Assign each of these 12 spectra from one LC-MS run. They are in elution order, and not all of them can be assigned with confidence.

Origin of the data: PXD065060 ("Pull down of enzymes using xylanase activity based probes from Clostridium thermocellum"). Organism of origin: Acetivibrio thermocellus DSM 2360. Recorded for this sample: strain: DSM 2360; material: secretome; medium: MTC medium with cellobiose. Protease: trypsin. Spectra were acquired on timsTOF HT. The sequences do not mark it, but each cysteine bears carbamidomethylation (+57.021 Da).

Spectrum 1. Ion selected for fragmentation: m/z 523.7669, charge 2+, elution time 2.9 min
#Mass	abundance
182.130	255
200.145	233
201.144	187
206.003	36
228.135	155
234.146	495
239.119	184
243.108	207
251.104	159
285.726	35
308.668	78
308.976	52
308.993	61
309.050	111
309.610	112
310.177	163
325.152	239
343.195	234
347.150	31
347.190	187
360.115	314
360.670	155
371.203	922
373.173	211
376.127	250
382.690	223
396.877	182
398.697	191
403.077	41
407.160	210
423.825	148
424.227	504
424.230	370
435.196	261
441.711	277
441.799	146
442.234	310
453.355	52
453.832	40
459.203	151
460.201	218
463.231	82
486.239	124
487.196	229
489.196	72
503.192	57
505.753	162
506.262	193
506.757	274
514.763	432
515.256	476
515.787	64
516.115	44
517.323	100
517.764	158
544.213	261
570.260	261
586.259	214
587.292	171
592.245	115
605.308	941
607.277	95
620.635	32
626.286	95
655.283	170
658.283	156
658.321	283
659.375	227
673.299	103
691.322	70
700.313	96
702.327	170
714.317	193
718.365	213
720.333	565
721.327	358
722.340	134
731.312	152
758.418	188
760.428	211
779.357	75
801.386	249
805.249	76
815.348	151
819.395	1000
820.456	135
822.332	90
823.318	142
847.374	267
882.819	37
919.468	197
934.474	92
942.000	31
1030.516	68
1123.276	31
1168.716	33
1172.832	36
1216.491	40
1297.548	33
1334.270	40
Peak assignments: y2 +SK = 234.146; y3 +H = 371.203; y5 +YA = 605.308; y6 +D = 720.333; y6++ = 360.670; y7 +V = 819.395; b2 +QV = 228.135; b4 +VD = 442.234; y4-H2O = 424.230; y6-H2O = 702.327; y7-H2O = 801.386; b3-NH3 = 310.177; b4-H2O = 424.227; b5-H2O = 587.292; b6-H2O = 658.321; b8-H2O++ = 441.711; precursor-H2O++ = 514.763; precursor-NH3++ = 515.256; int. YAHS = 459.203; int. DYAH = 487.196
Rank 1: QVVDYAHSK
Confidence: 98%
Modified residues: none
From protein: Fructose-bisphosphate aldolase (Cthe_0349, A3DCA8)

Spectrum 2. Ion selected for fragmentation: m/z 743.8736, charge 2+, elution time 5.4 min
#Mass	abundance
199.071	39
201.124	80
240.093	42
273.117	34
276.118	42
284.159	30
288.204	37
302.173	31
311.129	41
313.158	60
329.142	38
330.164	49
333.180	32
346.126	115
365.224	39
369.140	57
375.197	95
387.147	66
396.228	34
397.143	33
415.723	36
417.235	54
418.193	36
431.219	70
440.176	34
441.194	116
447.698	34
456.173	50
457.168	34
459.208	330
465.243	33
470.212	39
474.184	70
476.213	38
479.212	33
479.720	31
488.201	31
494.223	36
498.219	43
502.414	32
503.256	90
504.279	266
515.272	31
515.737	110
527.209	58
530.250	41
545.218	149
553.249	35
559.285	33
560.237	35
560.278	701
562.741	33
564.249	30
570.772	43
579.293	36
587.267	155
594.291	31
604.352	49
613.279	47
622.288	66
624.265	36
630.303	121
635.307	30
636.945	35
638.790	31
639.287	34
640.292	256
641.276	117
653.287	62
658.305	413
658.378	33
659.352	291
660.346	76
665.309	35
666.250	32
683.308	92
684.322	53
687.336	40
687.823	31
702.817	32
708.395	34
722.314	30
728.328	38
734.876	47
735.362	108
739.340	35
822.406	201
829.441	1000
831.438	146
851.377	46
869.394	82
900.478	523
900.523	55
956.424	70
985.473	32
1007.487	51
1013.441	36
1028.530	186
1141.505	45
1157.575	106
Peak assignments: y2 +IR = 288.204; y4 +SE = 504.279; y7 +PEV = 829.441; y8 +A = 900.478; y9 +Q = 1028.530; y10 +E = 1157.575; y10++ = 579.293; y12++ +SE = 687.336; b2 +LS = 201.124; b3 +E = 330.164; b4 +E = 459.208; b5 +Q = 587.267; b6 +A = 658.305; y11-NH3++ = 635.307; b4-H2O = 441.194; b6-H2O = 640.292; b6-NH3 = 641.276; a3 = 302.173; precursor-H2O++ = 734.876; precursor-NH3++ = 735.362; int. SEE = 346.126; int. SEEQ = 474.184
Rank 1: LSEEQAPEVSEIR
Confidence: 99%
Modified residues: none
From protein: Ig domain protein (Cthe_2348, A3DHX1)

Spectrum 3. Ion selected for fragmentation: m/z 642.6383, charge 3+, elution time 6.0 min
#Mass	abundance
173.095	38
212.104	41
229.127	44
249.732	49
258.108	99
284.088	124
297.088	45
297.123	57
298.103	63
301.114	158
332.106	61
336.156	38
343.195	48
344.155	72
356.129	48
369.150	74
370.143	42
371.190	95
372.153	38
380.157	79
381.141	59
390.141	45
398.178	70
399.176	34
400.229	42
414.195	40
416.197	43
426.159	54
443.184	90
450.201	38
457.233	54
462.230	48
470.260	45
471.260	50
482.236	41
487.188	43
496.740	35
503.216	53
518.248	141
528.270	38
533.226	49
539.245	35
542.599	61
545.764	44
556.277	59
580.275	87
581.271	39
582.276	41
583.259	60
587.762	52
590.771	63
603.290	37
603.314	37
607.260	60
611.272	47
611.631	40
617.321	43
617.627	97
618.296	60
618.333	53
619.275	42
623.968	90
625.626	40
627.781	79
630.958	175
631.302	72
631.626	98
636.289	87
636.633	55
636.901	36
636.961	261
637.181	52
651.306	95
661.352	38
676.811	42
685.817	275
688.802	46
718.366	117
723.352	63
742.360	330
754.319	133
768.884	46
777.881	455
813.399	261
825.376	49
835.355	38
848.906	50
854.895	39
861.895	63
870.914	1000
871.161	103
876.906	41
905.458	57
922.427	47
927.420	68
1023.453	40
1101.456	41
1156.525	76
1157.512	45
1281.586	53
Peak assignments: y5 = 518.248; y6 +V = 617.321; y7 +T = 718.366; y10 +HDW = 1156.525; y11++ +D = 636.289; y12++ +V = 685.817; y13++ +I = 742.360; y14++ +A = 777.881; y15++ +A = 813.399; y15+++ = 542.599; y16++ +D = 870.914; b3 +GQD = 301.114; b4 +A = 372.153; b5 +A = 443.184; b6 +I = 556.277; b16++ = 861.895; y11-NH3++ = 627.781; y12-H2O++ = 676.811; y14-H2O++ = 768.884; b3-NH3 = 284.088; b5-NH3 = 426.159; b6-NH3 = 539.245; b10-NH3++ = 503.216; a4 = 344.155; precursor-H2O+++ = 636.633; precursor-NH3+++ = 636.961; int. DAA = 258.108; int. DAAI = 371.190; int. VNEA = 414.195
Rank 1: GQDAAIVDHDWTVNEAGK
Confidence: 99%
Modified residues: none
From protein: Beta-xylanase (Cthe_2590, A3DIL1)

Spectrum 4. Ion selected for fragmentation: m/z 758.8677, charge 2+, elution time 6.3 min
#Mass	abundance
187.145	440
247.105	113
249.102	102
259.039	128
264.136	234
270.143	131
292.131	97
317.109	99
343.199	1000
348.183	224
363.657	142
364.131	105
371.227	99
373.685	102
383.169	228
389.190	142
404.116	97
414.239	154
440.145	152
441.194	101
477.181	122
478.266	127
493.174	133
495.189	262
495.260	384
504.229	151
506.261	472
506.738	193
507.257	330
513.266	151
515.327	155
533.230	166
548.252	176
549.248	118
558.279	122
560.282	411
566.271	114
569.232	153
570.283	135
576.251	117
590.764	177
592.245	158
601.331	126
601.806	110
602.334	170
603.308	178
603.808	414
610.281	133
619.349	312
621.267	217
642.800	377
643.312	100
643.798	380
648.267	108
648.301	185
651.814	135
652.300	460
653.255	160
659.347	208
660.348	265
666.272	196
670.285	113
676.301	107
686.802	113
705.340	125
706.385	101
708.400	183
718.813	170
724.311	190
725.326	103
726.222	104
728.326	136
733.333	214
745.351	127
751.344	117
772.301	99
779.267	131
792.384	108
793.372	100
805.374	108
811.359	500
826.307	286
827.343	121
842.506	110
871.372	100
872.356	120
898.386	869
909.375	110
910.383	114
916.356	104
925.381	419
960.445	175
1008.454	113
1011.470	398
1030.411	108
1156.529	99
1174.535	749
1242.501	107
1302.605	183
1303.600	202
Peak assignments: y3 +SNK = 348.183; y4 +F = 495.260; y5 +D = 610.281; y7 +SN = 811.359; y8 +S = 898.386; y9 +L = 1011.470; y10 +Y = 1174.535; y11 +Q = 1302.605; y11++ = 651.814; b3 +TIQ = 343.199; b4 +Y = 506.261; b5 +L = 619.349; b6 +S = 706.385; y8-NH3++ = 441.194; y10-H2O = 1156.529; y11-H2O++ = 642.800; b5-H2O = 601.331; a2 = 187.145; a4 = 478.266; int. SND = 317.109; y11 iso1 = 1303.600
Rank 1: TIQYLSSNDFSNK
Confidence: 99%
Modified residues: none
From protein: Carbohydrate-binding CenC domain protein (Cthe_2805, A3DJ75)
Looks chimeric with: EFSMVVCENEM(+15.99)K (2+, m/z 759.82): b4 = 495.189; y5 = 666.272; y6 = 826.307; y7 = 925.381

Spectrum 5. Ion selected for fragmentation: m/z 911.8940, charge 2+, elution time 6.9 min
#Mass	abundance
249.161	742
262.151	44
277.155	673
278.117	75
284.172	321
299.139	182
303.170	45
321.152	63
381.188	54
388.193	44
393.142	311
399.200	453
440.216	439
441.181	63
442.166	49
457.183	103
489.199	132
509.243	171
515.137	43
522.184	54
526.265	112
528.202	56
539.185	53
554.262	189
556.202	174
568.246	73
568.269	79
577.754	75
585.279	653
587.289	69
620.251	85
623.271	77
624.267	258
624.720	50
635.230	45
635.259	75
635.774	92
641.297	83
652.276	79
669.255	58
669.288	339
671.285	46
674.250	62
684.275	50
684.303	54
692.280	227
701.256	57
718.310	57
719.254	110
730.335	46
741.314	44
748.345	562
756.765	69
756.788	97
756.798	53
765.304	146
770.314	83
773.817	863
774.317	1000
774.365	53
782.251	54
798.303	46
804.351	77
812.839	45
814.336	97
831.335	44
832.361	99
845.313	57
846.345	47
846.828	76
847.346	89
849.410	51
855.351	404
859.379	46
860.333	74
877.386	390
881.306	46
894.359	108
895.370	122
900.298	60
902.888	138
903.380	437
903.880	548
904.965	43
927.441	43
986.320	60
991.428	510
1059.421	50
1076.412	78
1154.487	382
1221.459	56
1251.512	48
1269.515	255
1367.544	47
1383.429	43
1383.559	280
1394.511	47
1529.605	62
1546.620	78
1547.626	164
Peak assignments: y2 +HK = 284.172; y3 +D = 399.200; y4 +W = 585.279; y5 +Y = 748.345; y6 +E = 877.386; y7 +N = 991.428; y8 +Y = 1154.487; y8++ = 577.754; y9 +D = 1269.515; y9++ = 635.259; y10 +N = 1383.559; y10++ = 692.280; y11 +Y = 1546.620; y11++ = 773.817; y12++ +Y = 855.351; b2 +LY = 277.155; b3 +Y = 440.216; b4 +N = 554.262; b5 +D = 669.288; b6 +Y = 832.361; y3-H2O = 381.188; y4-NH3 = 568.246; y5-H2O = 730.335; y6-H2O = 859.379; y9-H2O = 1251.512; y11-NH3 = 1529.605; y11-NH3++ = 765.304; y12-H2O++ = 846.345; y12-NH3++ = 846.828; b6-H2O = 814.336; b9-NH3 = 1221.459; a2 = 249.161; a4 = 526.265; a5 = 641.297; precursor-H2O++ = 902.888; precursor-NH3++ = 903.380; int. YN = 278.117; int. YND = 393.142; int. YYN = 441.181; int. DYNE = 522.184; int. YYND = 556.202; y11++ iso1 = 774.317; precursor-NH3++ iso1 = 903.880
Rank 1: LYYNDYNEYWDHK
Confidence: 99%
Modified residues: none
From protein: Beta-xylanase (Cthe_0912, A3DDW7)

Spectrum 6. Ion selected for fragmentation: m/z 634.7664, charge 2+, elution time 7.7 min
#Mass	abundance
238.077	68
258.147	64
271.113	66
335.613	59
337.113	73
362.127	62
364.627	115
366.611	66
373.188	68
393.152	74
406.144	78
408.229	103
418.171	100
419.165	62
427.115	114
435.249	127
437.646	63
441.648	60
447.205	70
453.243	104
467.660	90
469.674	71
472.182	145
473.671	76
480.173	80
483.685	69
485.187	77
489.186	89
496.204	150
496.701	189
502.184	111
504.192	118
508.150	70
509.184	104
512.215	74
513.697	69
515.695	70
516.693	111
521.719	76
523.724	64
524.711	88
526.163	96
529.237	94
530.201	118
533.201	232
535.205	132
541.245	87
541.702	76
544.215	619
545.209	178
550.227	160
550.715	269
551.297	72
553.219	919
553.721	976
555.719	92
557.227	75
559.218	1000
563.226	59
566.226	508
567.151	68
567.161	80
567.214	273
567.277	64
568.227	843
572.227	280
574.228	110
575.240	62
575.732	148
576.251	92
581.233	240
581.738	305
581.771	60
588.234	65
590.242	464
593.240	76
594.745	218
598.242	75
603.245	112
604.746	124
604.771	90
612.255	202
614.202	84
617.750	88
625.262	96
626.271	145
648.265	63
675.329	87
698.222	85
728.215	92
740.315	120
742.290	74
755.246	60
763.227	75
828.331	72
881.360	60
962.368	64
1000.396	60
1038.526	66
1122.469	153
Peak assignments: none made
Rank 1: not identified

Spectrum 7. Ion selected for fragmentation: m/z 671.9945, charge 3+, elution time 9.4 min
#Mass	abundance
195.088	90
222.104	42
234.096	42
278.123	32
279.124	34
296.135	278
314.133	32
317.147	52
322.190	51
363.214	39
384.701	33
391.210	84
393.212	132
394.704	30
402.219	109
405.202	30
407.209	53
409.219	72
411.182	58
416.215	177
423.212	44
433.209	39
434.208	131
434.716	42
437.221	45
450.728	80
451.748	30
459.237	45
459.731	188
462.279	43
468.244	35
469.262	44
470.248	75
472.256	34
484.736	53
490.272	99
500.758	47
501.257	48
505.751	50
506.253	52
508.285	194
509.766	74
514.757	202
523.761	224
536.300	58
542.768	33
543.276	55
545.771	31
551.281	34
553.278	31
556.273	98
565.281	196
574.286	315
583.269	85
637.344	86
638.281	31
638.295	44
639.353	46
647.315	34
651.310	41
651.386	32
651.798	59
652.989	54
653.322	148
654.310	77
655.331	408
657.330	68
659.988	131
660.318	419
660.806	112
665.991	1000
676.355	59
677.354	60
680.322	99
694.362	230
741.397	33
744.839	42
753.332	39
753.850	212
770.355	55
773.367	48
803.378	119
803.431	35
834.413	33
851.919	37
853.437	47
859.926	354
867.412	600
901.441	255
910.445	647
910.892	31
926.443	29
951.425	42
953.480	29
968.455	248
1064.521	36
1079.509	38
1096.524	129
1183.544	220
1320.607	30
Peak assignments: y2 +FR = 322.190; y3 +F = 469.262; y4 +W = 655.331; y5 +D = 770.355; y6 +P = 867.412; y6++ = 434.208; y7 +T = 968.455; y7++ = 484.736; y8 +Q = 1096.524; y9 +S = 1183.544; y10 +H = 1320.607; y10++ = 660.806; y11++ +W = 753.850; y12++ +V = 803.378; y13++ +L = 859.926; y14++ +T = 910.445; y15+++ +H = 652.989; b2 +GH = 195.088; b3 +T = 296.135; b4 +L = 409.219; b5 +V = 508.285; b6 +W = 694.362; b7++ +H = 416.215; b8++ +S = 459.731; b9++ +Q = 523.761; b10++ +T = 574.286; b12++ +PD = 680.322; b13++ +W = 773.367; y5-NH3 = 753.332; y7-NH3 = 951.425; y8-NH3 = 1079.509; y9-H2O++ = 583.269; y10-H2O++ = 651.798; y11-H2O++ = 744.839; y14-H2O++ = 901.441; b3-H2O = 278.123; b4-H2O = 391.210; b5-H2O = 490.272; b6-H2O = 676.355; b7-H2O++ = 407.209; b8-H2O++ = 450.728; b9-H2O++ = 514.757; b10-H2O++ = 565.281; precursor-H2O+++ = 665.991; int. TPD = 314.133; int. SQT = 317.147; int. VWH = 423.212
Rank 1: GHTLVWHSQTPDWFFR
Confidence: 99%
Modified residues: none
From protein: Beta-xylanase (Cthe_1838, A3DGI0)

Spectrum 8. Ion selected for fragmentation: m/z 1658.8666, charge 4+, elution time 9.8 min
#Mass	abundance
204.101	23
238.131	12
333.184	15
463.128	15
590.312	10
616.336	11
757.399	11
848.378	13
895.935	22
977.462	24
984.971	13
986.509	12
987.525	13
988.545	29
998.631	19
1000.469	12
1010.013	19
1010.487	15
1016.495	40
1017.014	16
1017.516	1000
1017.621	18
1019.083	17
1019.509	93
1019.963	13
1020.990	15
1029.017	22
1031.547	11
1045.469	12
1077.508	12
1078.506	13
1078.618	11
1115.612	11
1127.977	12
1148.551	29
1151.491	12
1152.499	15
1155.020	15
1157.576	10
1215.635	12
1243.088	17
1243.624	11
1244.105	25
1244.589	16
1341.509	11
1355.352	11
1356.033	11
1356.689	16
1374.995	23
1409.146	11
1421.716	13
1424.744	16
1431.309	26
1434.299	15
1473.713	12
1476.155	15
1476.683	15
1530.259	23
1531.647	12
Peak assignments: none made
Rank 1: unknown

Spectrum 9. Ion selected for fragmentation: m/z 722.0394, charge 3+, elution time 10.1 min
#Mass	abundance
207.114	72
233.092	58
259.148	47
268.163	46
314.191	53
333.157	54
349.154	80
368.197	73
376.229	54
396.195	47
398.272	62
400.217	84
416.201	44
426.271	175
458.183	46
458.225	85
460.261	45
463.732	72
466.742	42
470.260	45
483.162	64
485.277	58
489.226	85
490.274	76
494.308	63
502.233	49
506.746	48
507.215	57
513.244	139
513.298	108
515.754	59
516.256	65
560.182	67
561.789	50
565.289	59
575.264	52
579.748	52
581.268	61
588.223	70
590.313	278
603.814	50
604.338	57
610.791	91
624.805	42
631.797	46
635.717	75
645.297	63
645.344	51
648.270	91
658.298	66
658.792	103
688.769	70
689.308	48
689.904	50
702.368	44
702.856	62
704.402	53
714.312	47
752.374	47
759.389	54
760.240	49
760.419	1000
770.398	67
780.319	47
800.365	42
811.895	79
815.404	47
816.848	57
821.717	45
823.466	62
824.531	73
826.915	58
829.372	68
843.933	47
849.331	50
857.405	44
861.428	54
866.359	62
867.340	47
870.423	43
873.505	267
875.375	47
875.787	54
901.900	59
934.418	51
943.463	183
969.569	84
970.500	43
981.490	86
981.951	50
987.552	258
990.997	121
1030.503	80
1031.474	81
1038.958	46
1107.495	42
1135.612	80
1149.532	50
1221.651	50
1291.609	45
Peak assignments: y5 = 590.313; y7 +GL = 760.419; y8 +I = 873.505; y9 +N = 987.552; y11 +SF = 1221.651; b5 = 426.271; b6 +S = 513.298; b10 = 815.404; b11 +Q = 943.463; b12 +S = 1030.503; b14 +FN = 1291.609; y9-H2O++ = 485.277; y15-NH3++ = 752.374; y17-NH3++ = 861.428; y20-H2O++ = 981.490
Rank 1: AIAGLSMGGGQSFNIGLTNLDK
Confidence: 90%
Modified residues: none

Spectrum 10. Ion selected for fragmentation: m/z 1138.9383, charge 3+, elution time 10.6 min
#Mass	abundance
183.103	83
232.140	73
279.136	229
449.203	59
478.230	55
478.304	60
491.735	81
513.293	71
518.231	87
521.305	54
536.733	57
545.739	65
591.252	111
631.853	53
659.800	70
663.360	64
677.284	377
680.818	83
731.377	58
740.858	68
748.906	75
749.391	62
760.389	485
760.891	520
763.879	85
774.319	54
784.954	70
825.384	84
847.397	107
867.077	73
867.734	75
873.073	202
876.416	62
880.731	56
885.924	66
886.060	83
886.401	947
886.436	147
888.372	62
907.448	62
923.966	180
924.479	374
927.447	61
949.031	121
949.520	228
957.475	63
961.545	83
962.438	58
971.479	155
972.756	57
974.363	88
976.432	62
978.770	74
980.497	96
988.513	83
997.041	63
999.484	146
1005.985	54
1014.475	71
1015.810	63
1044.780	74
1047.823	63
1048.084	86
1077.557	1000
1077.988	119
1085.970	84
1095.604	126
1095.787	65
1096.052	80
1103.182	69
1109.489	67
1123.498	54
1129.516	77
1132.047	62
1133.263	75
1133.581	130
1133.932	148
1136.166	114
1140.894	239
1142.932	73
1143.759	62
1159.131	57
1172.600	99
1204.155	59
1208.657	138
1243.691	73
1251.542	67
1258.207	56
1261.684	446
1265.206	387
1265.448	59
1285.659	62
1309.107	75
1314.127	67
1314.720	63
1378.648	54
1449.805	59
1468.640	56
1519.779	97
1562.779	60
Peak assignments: y2 +GR = 232.140; y5 +NGD = 518.231; y9 = 886.401; y10 +I = 999.484; y15 = 1519.779; y15++ = 760.389; y18++ +PTE = 923.966; y19++ +L = 980.497; y21++ +PP = 1077.557; b7 = 749.391; b9 +IV = 961.545; b12 +NSV = 1261.684; b15++ +PPL = 784.954; b19++ = 997.041; b22++ +PVQ = 1159.131; b23++ +V = 1208.657; b24++ +I = 1265.206; y10-NH3++ = 491.735; b7-H2O = 731.377; b12-H2O = 1243.691; b19-NH3++ = 988.513; precursor-NH3+++ = 1133.263; int. PPVQV = 521.305; y15++ iso1 = 760.891
Rank 1: AKPAFYAIVNSVPPLPTEPPVQVIPGDVNGDGR
Confidence: 90%
Modified residues: none
From protein: Beta-xylanase (Cthe_1838, A3DGI0)

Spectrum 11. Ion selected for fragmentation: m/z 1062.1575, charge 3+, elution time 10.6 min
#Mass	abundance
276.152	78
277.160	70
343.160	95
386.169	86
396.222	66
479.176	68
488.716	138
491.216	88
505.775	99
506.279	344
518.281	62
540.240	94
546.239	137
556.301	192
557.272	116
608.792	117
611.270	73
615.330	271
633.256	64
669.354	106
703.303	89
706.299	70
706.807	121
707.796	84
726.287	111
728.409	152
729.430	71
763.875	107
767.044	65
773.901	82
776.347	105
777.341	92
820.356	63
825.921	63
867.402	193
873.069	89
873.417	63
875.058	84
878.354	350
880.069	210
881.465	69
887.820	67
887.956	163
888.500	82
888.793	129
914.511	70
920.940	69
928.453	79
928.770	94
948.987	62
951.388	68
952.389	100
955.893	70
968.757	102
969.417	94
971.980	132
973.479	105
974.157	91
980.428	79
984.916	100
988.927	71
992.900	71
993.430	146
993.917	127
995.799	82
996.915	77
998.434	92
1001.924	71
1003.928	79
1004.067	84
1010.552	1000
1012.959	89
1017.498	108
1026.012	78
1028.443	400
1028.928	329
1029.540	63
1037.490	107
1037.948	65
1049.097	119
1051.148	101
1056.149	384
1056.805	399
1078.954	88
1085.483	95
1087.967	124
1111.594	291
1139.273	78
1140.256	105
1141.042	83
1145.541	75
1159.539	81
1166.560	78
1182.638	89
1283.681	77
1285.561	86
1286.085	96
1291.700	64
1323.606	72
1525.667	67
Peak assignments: y2 +EK = 276.152; y4 +EI = 518.281; y5 +P = 615.330; y6 +L = 728.409; y9 +PAN = 1010.552; y9++ = 505.775; y10 +T = 1111.594; y10++ = 556.301; y11 +A = 1182.638; y12 +T = 1283.681; b4 = 386.169; b6 +PQ = 611.270; b9-NH3 = 969.417; precursor-H2O+++ = 1056.149; int. PANL = 396.222; int. DDFT = 479.176
Rank 1: NSPSPQDLM(+15.99)DFYIDDFTATPANLPEIEK
Confidence: 90%
Modified residues: oxidation on M9
From protein: Beta-xylanase (Cthe_1838, A3DGI0)

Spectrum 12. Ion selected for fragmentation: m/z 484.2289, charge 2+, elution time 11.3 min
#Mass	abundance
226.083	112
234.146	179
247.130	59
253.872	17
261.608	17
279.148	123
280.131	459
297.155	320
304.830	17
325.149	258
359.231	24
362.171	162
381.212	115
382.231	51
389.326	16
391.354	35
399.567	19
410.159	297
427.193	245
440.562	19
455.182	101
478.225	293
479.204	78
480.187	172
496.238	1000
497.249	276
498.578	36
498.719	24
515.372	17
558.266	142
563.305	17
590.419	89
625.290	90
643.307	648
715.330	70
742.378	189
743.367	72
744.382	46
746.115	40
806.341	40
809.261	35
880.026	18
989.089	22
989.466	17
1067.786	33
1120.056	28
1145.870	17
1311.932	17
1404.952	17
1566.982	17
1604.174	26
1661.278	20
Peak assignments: y2 +SK = 234.146; y3 +F = 381.212; y4 +D = 496.238; y5 +F = 643.307; y6 +V = 742.378; b2 +(-17.03)-QN = 226.083; b3 +V = 325.149; y4-H2O = 478.225; y5-H2O = 625.290; a3 = 297.155; int. VFD = 362.171
Rank 1: (-17.03)-QNVFDFSK
Confidence: 99%
Modified residues: cyclisation to pyroglutamate on the N-terminus
From protein: Endo-1,4-beta-xylanase Z (xynZ, P10478)